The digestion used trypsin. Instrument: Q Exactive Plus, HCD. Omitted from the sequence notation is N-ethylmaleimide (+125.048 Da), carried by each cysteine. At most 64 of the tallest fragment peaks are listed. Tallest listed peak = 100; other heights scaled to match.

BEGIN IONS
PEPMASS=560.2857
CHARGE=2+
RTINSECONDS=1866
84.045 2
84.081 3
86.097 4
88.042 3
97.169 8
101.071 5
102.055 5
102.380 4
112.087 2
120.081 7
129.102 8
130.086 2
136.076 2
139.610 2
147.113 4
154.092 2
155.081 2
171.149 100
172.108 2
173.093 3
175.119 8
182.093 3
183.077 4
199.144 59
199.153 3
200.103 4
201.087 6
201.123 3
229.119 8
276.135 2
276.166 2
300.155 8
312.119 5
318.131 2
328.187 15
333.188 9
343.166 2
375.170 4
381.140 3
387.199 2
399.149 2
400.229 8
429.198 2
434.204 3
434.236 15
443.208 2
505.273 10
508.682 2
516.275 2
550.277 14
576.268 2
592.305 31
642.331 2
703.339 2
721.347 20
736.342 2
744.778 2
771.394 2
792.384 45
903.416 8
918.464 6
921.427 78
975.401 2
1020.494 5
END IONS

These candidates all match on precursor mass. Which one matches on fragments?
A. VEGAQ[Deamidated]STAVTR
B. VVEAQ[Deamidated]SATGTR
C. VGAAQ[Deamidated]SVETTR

Answer: B, VVEAQ[Deamidated]SATGTR. Matches among the b and y ions: 4 for A, 12 for B and 3 for C.

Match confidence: 99%
Peak annotations:
175.119: y1
276.166: y2
333.188: y3
434.236: y4
505.273: y5
592.305: y6
721.347: y7
792.384: y8
921.427: y9
1020.494: y10
199.144: b2
328.187: b3
703.339: y7-H2O
903.416: y9-H2O
171.149: a2
155.081: int(AT-H2O)
173.093: int(AT)
183.077: int(EA-H2O)
201.087: int(EA)
201.123: int(VE-CO)
229.119: int(VE)
300.155: int(VEA)
429.198: int(VEAQ[Deamidated])
84.045: imm(E-H2O)
102.055: imm(E)
112.087: imm(R-NH3)